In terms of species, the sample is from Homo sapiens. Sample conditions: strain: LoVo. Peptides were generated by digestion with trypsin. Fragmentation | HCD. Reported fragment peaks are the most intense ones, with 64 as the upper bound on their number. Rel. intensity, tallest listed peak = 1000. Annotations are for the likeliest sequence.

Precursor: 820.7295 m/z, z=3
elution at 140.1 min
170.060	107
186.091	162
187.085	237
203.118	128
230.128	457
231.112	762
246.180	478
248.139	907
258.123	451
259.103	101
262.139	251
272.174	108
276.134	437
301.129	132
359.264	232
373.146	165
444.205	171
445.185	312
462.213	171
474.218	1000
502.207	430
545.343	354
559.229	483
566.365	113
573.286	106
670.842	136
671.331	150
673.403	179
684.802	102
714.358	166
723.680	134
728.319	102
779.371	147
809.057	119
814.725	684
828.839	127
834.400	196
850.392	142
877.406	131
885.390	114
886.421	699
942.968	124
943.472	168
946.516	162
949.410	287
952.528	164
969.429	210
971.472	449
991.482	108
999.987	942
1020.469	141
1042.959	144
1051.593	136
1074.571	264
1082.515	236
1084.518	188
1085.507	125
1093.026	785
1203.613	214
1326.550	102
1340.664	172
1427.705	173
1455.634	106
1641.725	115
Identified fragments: 246.180 [y2 +VK], 359.264 [y3 +I], 545.343 [y4 +W], 673.403 [y5 +Q], 946.516 [y7 +C(+57.02)I], 1074.571 [y8 +Q], 1203.613 [y9 +E], 1340.664 [y10 +H], 670.842 [y10²⁺], 1427.705 [y11 +S], 714.358 [y11²⁺], 886.421 [y14²⁺ +SQE], 942.968 [y15²⁺ +L], 971.472 [y16²⁺ +G], 999.987 [y17²⁺ +G], 1093.026 [y18²⁺ +W], 276.134 [b2 +QF], 462.213 [b3 +W], 834.400 [y13-NH3²⁺], 991.482 [y17-NH3²⁺], 1084.518 [y18-NH3²⁺], 258.123 [b2-H2O], 444.205 [b3-H2O], 445.185 [b3-NH3], 502.207 [b4-NH3], 559.229 [b5-NH3], 671.331 [b6-H2O], 684.802 [b12-H2O²⁺], 828.839 [b14-H2O²⁺], 885.390 [b15-H2O²⁺], 949.410 [b16-H2O²⁺], 248.139 [a2], 814.725 [precursor-H2O³⁺], 301.129 [internal-WGG], 943.472 [y15²⁺+i]
Proposed peptide: QFWGGLSQESHEQC(+57.02)IQWIVK
Reliability: firm
Calculated mass: 2459.1692 Da | Backbone bonds with an ion: 14 of 19 | Taxon: Homo sapiens